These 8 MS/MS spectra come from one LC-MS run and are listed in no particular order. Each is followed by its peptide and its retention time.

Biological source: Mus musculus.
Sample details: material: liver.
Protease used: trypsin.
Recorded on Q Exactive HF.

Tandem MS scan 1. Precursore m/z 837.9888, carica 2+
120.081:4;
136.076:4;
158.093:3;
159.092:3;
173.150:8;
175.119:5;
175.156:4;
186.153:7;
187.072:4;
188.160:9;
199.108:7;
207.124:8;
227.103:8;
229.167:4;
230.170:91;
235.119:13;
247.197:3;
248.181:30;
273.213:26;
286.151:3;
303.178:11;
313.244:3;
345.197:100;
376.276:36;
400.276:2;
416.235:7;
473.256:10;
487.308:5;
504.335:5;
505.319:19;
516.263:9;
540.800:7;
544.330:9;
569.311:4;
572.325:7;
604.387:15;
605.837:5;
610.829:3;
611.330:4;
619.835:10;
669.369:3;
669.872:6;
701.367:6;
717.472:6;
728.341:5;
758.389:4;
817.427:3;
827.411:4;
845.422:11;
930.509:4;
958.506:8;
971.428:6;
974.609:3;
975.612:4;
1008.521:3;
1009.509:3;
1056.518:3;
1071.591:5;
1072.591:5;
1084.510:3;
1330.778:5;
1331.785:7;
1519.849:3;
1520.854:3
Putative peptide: [TMT6plex]-N[Deamidated]AGVEGSLIVEK[TMT6plex] (0.99)
Fragment assignments:
120.081:4 ?;
136.076:4 ?;
158.093:3 ?;
159.092:3 ?;
173.150:8 ?;
175.119:5 ?;
175.156:4 ?;
186.153:7 ?;
187.072:4 int EG;
188.160:9 ?;
199.108:7 ?;
207.124:8 ?;
227.103:8 ?;
229.167:4 ?;
230.170:91 cleaved tag;
235.119:13 ?;
247.197:3 ?;
248.181:30 ?;
273.213:26 ?;
286.151:3 ?;
303.178:11 ?;
313.244:3 ?;
345.197:100 b1;
376.276:36 y1;
400.276:2 ?;
416.235:7 b2;
473.256:10 b3;
487.308:5 y2-H2O;
504.335:5 ?;
505.319:19 y2;
516.263:9 ?;
540.800:7 ?;
544.330:9 a4;
569.311:4 ?;
572.325:7 b4;
604.387:15 y3;
605.837:5 ?;
610.829:3 ?;
611.330:4 ?;
619.835:10 ?;
669.369:3 ?;
669.872:6 ?;
701.367:6 b5;
717.472:6 y4;
728.341:5 ?;
758.389:4 b6;
817.427:3 a7;
827.411:4 b7-H2O;
845.422:11 b7;
930.509:4 a8;
958.506:8 b8;
971.428:6 ?;
974.609:3 y7;
975.612:4 y7 isotope;
1008.521:3 ?;
1009.509:3 ?;
1056.518:3 ?;
1071.591:5 b9;
1072.591:5 b9 isotope;
1084.510:3 ?;
1330.778:5 y11;
1331.785:7 y11 isotope;
1519.849:3 ?;
1520.854:3 ?
RT: 73.5 min

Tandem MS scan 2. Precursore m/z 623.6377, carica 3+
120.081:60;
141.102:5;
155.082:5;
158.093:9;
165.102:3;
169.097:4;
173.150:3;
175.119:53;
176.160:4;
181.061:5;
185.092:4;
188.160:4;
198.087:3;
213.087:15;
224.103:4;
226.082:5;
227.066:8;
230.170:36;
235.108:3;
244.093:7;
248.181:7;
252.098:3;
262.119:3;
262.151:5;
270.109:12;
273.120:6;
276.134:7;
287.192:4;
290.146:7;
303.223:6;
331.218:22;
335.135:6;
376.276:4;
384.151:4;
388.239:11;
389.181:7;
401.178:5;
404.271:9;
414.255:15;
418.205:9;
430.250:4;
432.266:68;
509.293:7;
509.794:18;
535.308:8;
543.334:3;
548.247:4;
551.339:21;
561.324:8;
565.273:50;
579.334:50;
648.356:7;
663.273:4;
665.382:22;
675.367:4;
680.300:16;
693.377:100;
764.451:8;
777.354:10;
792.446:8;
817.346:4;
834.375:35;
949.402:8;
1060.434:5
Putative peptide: [TMT6plex]-TTFNVQDGPDFQDR (0.99)
Fragment assignments:
120.081:60 imm. F;
141.102:5 ?;
155.082:5 int GP;
158.093:9 y1-NH3;
165.102:3 ?;
169.097:4 ?;
173.150:3 ?;
175.119:53 y1;
176.160:4 ?;
181.061:5 ?;
185.092:4 int PD-CO;
188.160:4 ?;
198.087:3 ?;
213.087:15 int PD;
224.103:4 ?;
226.082:5 ?;
227.066:8 ?;
230.170:36 cleaved tag;
235.108:3 ?;
244.093:7 int QD;
248.181:7 ?;
252.098:3 ?;
262.119:3 int FN;
262.151:5 ?;
270.109:12 int DGP;
273.120:6 y2-NH3;
276.134:7 int FQ;
287.192:4 ?;
290.146:7 y2;
303.223:6 a1;
331.218:22 b1;
335.135:6 ?;
376.276:4 ?;
384.151:4 ?;
388.239:11 ?;
389.181:7 y6++;
401.178:5 y3-NH3;
404.271:9 a2;
414.255:15 b2-H2O;
418.205:9 y3;
430.250:4 ?;
432.266:68 b2;
509.293:7 ?;
509.794:18 ?;
535.308:8 ?;
543.334:3 ?;
548.247:4 y4-NH3;
551.339:21 a3;
561.324:8 b3-H2O;
565.273:50 y4;
579.334:50 b3;
648.356:7 ?;
663.273:4 y5-NH3;
665.382:22 a4;
675.367:4 b4-H2O;
680.300:16 y5;
693.377:100 b4;
764.451:8 a5;
777.354:10 y6;
792.446:8 b5;
817.346:4 y7-NH3;
834.375:35 y7;
949.402:8 y8;
1060.434:5 y9-NH3
RT: 67.4 min

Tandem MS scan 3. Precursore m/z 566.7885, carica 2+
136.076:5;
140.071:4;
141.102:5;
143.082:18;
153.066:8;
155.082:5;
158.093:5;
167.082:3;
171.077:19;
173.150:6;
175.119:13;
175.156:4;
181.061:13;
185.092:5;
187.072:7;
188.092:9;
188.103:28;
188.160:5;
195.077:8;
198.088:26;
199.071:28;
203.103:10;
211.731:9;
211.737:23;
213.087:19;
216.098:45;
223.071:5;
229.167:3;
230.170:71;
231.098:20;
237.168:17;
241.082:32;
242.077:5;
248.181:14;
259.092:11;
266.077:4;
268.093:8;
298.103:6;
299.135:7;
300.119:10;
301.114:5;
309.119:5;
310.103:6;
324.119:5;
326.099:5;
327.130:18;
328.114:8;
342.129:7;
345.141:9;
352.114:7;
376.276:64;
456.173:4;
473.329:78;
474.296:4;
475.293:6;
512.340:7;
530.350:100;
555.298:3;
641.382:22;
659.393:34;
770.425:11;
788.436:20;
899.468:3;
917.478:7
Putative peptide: NTEEEGPK[TMT6plex] (0.99)
Fragment assignments:
136.076:5 ?;
140.071:4 ?;
141.102:5 ?;
143.082:18 ?;
153.066:8 ?;
155.082:5 int GP;
158.093:5 ?;
167.082:3 ?;
171.077:19 ?;
173.150:6 ?;
175.119:13 ?;
175.156:4 ?;
181.061:13 ?;
185.092:5 ?;
187.072:7 int EG;
188.092:9 ?;
188.103:28 a2;
188.160:5 ?;
195.077:8 ?;
198.088:26 b2-H2O;
199.071:28 b2-NH3;
203.103:10 int TE-CO;
211.731:9 ?;
211.737:23 ?;
213.087:19 int TE-H2O;
216.098:45 b2;
223.071:5 ?;
229.167:3 ?;
230.170:71 cleaved tag;
231.098:20 int TE;
237.168:17 ?;
241.082:32 int EE-H2O;
242.077:5 ?;
248.181:14 ?;
259.092:11 int EE;
266.077:4 ?;
268.093:8 ?;
298.103:6 ?;
299.135:7 ?;
300.119:10 ?;
301.114:5 ?;
309.119:5 ?;
310.103:6 ?;
324.119:5 ?;
326.099:5 ?;
327.130:18 b3-H2O;
328.114:8 b3-NH3;
342.129:7 ?;
345.141:9 b3;
352.114:7 ?;
376.276:64 y1;
456.173:4 b4-H2O;
473.329:78 y2;
474.296:4 ?;
475.293:6 ?;
512.340:7 y3-H2O;
530.350:100 y3;
555.298:3 ?;
641.382:22 y4-H2O;
659.393:34 y4;
770.425:11 y5-H2O;
788.436:20 y5;
899.468:3 y6-H2O;
917.478:7 y6
RT: 21.1 min

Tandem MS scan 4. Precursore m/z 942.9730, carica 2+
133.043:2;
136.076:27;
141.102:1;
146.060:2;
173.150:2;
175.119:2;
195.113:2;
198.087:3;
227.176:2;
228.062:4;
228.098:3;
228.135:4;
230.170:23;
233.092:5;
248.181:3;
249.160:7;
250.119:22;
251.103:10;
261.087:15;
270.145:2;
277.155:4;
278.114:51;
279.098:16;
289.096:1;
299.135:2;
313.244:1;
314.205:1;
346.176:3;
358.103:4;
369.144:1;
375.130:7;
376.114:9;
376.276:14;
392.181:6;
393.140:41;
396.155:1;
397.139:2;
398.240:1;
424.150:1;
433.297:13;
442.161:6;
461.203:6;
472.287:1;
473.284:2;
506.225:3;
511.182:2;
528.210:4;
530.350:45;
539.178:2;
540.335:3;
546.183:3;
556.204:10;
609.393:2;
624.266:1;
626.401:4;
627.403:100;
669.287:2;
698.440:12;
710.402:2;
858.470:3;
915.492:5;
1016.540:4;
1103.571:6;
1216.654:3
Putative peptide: NYDYILSTGC[Carbamidomethyl]APPGK[TMT6plex] (0.99)
Fragment assignments:
133.043:2 imm. C(cam);
136.076:27 imm. Y;
141.102:1 ?;
146.060:2 ?;
173.150:2 ?;
175.119:2 ?;
195.113:2 int PP;
198.087:3 ?;
227.176:2 int IL;
228.062:4 ?;
228.098:3 ?;
228.135:4 ?;
230.170:23 cleaved tag;
233.092:5 ?;
248.181:3 ?;
249.160:7 int YI-CO;
250.119:22 a2;
251.103:10 int YD-CO;
261.087:15 b2-NH3;
270.145:2 ?;
277.155:4 int YI;
278.114:51 b2;
279.098:16 int YD;
289.096:1 int GC[Carbamidomethyl]A;
299.135:2 ?;
313.244:1 ?;
314.205:1 int ILS;
346.176:3 ?;
358.103:4 ?;
369.144:1 ?;
375.130:7 b3-H2O;
376.114:9 b3-NH3;
376.276:14 y1;
392.181:6 int DYI;
393.140:41 b3;
396.155:1 ?;
397.139:2 ?;
398.240:1 ?;
424.150:1 ?;
433.297:13 y2;
442.161:6 int YDY;
461.203:6 ?;
472.287:1 ?;
473.284:2 ?;
506.225:3 ?;
511.182:2 ?;
528.210:4 a4;
530.350:45 y3;
539.178:2 b4-NH3;
540.335:3 ?;
546.183:3 ?;
556.204:10 b4;
609.393:2 y4-H2O;
624.266:1 ?;
626.401:4 ?;
627.403:100 y4;
669.287:2 b5;
698.440:12 y5;
710.402:2 ?;
858.470:3 y6;
915.492:5 y7;
1016.540:4 y8;
1103.571:6 y9;
1216.654:3 y10
RT: 68.8 min

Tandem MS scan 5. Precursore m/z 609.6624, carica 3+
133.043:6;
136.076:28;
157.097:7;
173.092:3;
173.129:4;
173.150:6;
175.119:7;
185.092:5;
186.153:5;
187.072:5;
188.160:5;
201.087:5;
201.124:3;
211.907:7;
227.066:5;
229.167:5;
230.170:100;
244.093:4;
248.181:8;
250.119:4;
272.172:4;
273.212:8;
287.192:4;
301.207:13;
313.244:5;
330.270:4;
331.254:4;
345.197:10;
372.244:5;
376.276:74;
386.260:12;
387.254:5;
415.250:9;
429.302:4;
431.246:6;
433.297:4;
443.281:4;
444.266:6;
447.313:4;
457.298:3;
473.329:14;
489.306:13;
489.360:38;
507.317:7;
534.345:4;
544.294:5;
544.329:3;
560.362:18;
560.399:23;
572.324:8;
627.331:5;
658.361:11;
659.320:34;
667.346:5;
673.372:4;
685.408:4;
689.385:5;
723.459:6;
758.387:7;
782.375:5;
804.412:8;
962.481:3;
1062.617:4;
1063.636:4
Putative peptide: MK[TMT6plex]AEDGENYAIK[TMT6plex] (0.99)
Fragment assignments:
133.043:6 ?;
136.076:28 imm. Y;
157.097:7 ?;
173.092:3 ?;
173.129:4 ?;
173.150:6 ?;
175.119:7 ?;
185.092:5 ?;
186.153:5 ?;
187.072:5 ?;
188.160:5 ?;
201.087:5 ?;
201.124:3 ?;
211.907:7 ?;
227.066:5 ?;
229.167:5 ?;
230.170:100 cleaved tag;
244.093:4 ?;
248.181:8 ?;
250.119:4 ?;
272.172:4 ?;
273.212:8 ?;
287.192:4 ?;
301.207:13 ?;
313.244:5 ?;
330.270:4 ?;
331.254:4 ?;
345.197:10 b4++;
372.244:5 ?;
376.276:74 y1;
386.260:12 ?;
387.254:5 ?;
415.250:9 ?;
429.302:4 ?;
431.246:6 ?;
433.297:4 ?;
443.281:4 ?;
444.266:6 ?;
447.313:4 ?;
457.298:3 ?;
473.329:14 ?;
489.306:13 b2;
489.360:38 y2;
507.317:7 ?;
534.345:4 ?;
544.294:5 ?;
544.329:3 ?;
560.362:18 ?;
560.399:23 y3;
572.324:8 ?;
627.331:5 ?;
658.361:11 ?;
659.320:34 ?;
667.346:5 ?;
673.372:4 int K[TMT6plex]AED;
685.408:4 ?;
689.385:5 b4;
723.459:6 y4;
758.387:7 ?;
782.375:5 ?;
804.412:8 b5;
962.481:3 ?;
1062.617:4 ?;
1063.636:4 ?
RT: 46.6 min

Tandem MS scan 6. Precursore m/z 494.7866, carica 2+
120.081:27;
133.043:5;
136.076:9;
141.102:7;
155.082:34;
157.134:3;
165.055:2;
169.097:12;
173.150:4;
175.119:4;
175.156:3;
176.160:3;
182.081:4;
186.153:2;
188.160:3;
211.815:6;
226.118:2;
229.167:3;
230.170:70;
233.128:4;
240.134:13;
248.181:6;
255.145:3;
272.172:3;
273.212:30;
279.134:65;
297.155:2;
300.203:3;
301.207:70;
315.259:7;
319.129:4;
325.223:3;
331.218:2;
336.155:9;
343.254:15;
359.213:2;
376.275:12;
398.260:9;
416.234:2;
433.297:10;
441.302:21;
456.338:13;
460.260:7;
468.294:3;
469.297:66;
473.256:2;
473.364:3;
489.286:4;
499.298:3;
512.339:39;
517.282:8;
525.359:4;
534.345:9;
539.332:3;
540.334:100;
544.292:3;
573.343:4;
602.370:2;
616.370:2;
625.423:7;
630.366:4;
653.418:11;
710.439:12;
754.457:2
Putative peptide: [TMT6plex]-APAAIGPY (0.99)
Fragment assignments:
120.081:27 ?;
133.043:5 ?;
136.076:9 imm. Y;
141.102:7 int PA-CO;
155.082:34 int GP;
157.134:3 ?;
165.055:2 ?;
169.097:12 int PA;
173.150:4 ?;
175.119:4 ?;
175.156:3 ?;
176.160:3 ?;
182.081:4 y1;
186.153:2 ?;
188.160:3 ?;
211.815:6 ?;
226.118:2 ?;
229.167:3 ?;
230.170:70 cleaved tag;
233.128:4 ?;
240.134:13 int PAA;
248.181:6 ?;
255.145:3 ?;
272.172:3 ?;
273.212:30 a1;
279.134:65 y2;
297.155:2 ?;
300.203:3 ?;
301.207:70 b1;
315.259:7 ?;
319.129:4 ?;
325.223:3 ?;
331.218:2 ?;
336.155:9 y3;
343.254:15 ?;
359.213:2 ?;
376.275:12 ?;
398.260:9 b2;
416.234:2 ?;
433.297:10 ?;
441.302:21 a3;
456.338:13 ?;
460.260:7 ?;
468.294:3 ?;
469.297:66 b3;
473.256:2 ?;
473.364:3 ?;
489.286:4 ?;
499.298:3 ?;
512.339:39 a4;
517.282:8 ?;
525.359:4 ?;
534.345:9 ?;
539.332:3 ?;
540.334:100 b4;
544.292:3 ?;
573.343:4 ?;
602.370:2 ?;
616.370:2 ?;
625.423:7 a5;
630.366:4 ?;
653.418:11 b5;
710.439:12 b6;
754.457:2 ?
RT: 67.1 min

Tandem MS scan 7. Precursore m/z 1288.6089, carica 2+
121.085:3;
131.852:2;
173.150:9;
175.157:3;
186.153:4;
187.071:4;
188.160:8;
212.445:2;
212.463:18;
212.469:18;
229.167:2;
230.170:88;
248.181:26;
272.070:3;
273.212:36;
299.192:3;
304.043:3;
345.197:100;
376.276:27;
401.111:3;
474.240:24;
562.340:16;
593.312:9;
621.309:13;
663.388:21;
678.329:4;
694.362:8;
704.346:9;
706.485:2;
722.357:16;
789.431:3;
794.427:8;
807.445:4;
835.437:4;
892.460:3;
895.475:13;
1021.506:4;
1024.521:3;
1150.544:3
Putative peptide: [TMT6plex]-N[Deamidated]EFTLGEEC[Carbamidomethyl]ELETMTGEK[TMT6plex] (0.99)
Fragment assignments:
121.085:3 ?;
131.852:2 ?;
173.150:9 ?;
175.157:3 ?;
186.153:4 ?;
187.071:4 int GE;
188.160:8 ?;
212.445:2 ?;
212.463:18 ?;
212.469:18 ?;
229.167:2 ?;
230.170:88 cleaved tag;
248.181:26 ?;
272.070:3 ?;
273.212:36 ?;
299.192:3 ?;
304.043:3 ?;
345.197:100 b1;
376.276:27 y1;
401.111:3 ?;
474.240:24 b2;
562.340:16 y3;
593.312:9 a3;
621.309:13 b3;
663.388:21 y4;
678.329:4 ?;
694.362:8 a4;
704.346:9 b4-H2O;
706.485:2 ?;
722.357:16 b4;
789.431:3 ?;
794.427:8 y5;
807.445:4 a5;
835.437:4 b5;
892.460:3 b6;
895.475:13 y6;
1021.506:4 b7;
1024.521:3 y7;
1150.544:3 b8
RT: 94.4 min

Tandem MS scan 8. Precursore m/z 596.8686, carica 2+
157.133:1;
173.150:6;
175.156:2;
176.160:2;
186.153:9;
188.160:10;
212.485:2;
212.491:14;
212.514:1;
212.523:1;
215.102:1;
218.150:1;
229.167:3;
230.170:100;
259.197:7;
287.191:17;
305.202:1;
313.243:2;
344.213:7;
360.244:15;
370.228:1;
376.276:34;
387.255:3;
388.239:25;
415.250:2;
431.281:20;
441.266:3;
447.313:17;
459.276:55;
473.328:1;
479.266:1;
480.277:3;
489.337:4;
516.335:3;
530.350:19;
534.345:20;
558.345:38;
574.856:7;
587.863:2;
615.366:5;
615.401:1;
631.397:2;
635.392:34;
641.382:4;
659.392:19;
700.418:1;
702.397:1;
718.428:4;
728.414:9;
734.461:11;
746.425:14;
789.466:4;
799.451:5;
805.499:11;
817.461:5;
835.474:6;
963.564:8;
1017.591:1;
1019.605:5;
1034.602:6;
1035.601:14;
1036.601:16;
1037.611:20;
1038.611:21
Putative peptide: [TMT6plex]-GTAVTSAK[TMT6plex] (0.99)
Fragment assignments:
157.133:1 ?;
173.150:6 ?;
175.156:2 ?;
176.160:2 ?;
186.153:9 ?;
188.160:10 ?;
212.485:2 ?;
212.491:14 ?;
212.514:1 ?;
212.523:1 ?;
215.102:1 ?;
218.150:1 ?;
229.167:3 ?;
230.170:100 cleaved tag;
259.197:7 a1;
287.191:17 b1;
305.202:1 ?;
313.243:2 ?;
344.213:7 ?;
360.244:15 a2;
370.228:1 b2-H2O;
376.276:34 y1;
387.255:3 ?;
388.239:25 b2;
415.250:2 ?;
431.281:20 a3;
441.266:3 b3-H2O;
447.313:17 y2;
459.276:55 b3;
473.328:1 ?;
479.266:1 ?;
480.277:3 ?;
489.337:4 ?;
516.335:3 y3-H2O;
530.350:19 a4;
534.345:20 y3;
558.345:38 b4;
574.856:7 ?;
587.863:2 p-H2O++;
615.366:5 ?;
615.401:1 ?;
631.397:2 a5;
635.392:34 y4;
641.382:4 b5-H2O;
659.392:19 b5;
700.418:1 ?;
702.397:1 ?;
718.428:4 a6;
728.414:9 b6-H2O;
734.461:11 y5;
746.425:14 b6;
789.466:4 a7;
799.451:5 b7-H2O;
805.499:11 y6;
817.461:5 b7;
835.474:6 ?;
963.564:8 ?;
1017.591:1 ?;
1019.605:5 ?;
1034.602:6 ?;
1035.601:14 ?;
1036.601:16 ?;
1037.611:20 ?;
1038.611:21 ?
RT: 34.8 min